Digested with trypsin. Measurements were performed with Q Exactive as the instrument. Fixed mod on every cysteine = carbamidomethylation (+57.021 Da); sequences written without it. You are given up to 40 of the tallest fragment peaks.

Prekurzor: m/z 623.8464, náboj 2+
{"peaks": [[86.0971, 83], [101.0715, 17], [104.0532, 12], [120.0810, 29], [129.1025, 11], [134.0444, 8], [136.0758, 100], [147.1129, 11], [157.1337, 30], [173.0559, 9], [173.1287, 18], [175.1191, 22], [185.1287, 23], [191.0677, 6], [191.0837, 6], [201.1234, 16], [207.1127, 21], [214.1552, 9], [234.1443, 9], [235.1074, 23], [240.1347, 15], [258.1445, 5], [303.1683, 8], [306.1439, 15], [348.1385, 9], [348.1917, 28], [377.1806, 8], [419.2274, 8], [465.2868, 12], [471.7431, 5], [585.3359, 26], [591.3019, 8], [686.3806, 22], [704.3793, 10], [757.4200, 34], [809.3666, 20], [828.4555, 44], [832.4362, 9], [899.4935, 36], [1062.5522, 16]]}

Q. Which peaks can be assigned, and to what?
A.
y1 175.12
y5 585.34
y6 686.38
y7 757.42
y8 828.46
y9 899.49
y10 1062.55
b2 185.13
b3 348.19
b4 419.23
a2 157.13
int(YA-28) 207.11
int(YA) 235.11
int(YAA) 306.14
int(YAAA) 377.18
imm L/I 86.10
imm Y 136.08

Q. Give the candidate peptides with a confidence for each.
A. ALYAAATPAIER
Reliability: 90%
Next best: n/a

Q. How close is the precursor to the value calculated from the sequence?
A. The calculated value is m/z 623.8431, and the resulting error is +5.2 ppm.